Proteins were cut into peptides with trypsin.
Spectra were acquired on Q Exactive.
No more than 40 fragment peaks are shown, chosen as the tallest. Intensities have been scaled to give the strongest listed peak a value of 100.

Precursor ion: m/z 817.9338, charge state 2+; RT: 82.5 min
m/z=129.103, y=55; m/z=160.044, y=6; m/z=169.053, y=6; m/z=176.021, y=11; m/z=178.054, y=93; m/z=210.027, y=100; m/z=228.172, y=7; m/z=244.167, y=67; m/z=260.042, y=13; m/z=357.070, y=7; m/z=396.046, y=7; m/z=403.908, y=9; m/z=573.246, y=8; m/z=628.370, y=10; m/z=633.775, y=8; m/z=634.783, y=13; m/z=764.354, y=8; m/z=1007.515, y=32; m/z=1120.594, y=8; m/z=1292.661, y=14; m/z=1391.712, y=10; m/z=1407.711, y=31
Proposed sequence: VKDTAITYAELADPK
Estimated confidence: 90%
Formula: C73H119N17O25
Calculated mass: 1633.8563 Da
Error: -2.0 ppm
Matched intensity: 42%
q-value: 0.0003
Observed mass: 1633.853 Da
Order taken from the database: V1-K2, D3-A5, T7-D13, P14-K15
Labelled peaks:
129.103: y1-18
228.172: b2
244.167: y2
628.370: b6
1007.515: y9
1120.594: y10
1391.712: b13
1407.711: y13